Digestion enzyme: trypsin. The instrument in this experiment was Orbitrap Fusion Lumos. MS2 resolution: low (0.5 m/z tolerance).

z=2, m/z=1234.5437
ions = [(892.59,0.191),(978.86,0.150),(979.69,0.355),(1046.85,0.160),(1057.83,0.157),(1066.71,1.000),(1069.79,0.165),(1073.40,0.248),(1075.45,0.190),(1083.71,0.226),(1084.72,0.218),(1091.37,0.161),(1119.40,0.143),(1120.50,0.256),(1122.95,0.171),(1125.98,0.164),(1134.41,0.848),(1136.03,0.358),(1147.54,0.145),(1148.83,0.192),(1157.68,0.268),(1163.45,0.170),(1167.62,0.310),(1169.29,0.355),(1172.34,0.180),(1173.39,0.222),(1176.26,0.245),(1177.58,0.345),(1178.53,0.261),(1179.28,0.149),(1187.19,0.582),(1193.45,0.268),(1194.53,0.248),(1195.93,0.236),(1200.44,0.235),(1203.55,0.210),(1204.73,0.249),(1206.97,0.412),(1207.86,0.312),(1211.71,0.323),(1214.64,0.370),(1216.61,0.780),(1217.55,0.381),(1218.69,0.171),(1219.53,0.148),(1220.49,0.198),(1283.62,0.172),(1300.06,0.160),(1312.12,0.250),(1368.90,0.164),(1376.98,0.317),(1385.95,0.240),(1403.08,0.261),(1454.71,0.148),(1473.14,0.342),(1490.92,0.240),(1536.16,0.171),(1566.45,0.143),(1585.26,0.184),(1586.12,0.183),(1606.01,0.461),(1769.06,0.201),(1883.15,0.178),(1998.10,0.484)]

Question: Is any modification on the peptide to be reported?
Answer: No, there is none to report.

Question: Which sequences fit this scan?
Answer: NSVGIDNYDNFYSSSDDTDIVK, probability 0.99

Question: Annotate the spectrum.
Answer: 892.59 y8, 979.69 y9, 1066.71 y10, 1134.41 y20++, 1376.98 y12, 1490.92 y13, 1606.01 y14, 1769.06 y15, 1883.15 y16, 1998.10 y17

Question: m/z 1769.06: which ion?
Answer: m/z 1769.06 is identified as y15, representing the last 15 residues (YDNFYSSSDDTDIVK), charge 1+.

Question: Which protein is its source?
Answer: Peptidase C1A papain C-terminal domain-containing protein (SELMODRAFT_72647, D8QP60), residues 104 to 125.